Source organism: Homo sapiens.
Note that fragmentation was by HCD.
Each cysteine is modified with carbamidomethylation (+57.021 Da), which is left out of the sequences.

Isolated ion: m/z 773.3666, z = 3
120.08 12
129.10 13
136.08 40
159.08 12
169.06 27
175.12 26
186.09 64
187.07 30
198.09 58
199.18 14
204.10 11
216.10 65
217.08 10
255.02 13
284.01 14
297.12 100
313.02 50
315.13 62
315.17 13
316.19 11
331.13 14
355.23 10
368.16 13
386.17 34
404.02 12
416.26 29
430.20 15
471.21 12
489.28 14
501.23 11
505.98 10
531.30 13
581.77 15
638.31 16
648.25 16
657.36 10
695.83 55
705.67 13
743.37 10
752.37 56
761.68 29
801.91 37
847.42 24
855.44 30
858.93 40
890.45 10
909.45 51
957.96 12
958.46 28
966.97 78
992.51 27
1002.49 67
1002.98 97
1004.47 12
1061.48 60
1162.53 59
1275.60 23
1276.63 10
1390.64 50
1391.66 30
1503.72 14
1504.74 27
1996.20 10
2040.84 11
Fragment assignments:
- y1+, 175.12
- y3+, 416.26
- y4+, 531.30
- y8+, 1004.47
- y9+, 1061.48
- y10+, 1162.53
- y10++, 581.77
- y11++, 638.31
- y12+, 1390.64
- y12++, 695.83
- y13+, 1503.72
- y13++, 752.37
- y14++, 801.91
- y15++, 858.93
- y16++, 909.45
- y17++, 966.97
- y18++, 1002.49
- b2+, 187.07
- b3+, 315.13
- b4+, 386.17
- y13-H2O++, 743.37
- y17-H2O++, 957.96
- y17-NH3++, 958.46
- b2-H2O+, 169.06
- b3-H2O+, 297.12
- b4-H2O+, 368.16
- a2+, 159.08
- internal SQ-H2O, 198.09
- internal SQ, 216.10
- internal DT, 217.08
- internal TNV, 315.17
- internal DTN, 331.13
- internal DTNV, 430.20
- y18++ isotope, 1002.98
Candidate: [+42.0106]-GSQADTNVIDLTGDDKDDLQR
ID confidence: almost certain
Modified residues: acetylation on the N-terminus
Molecular formula: C93H152N28O41
Error: +4.7 ppm
Protein's organism: Homo sapiens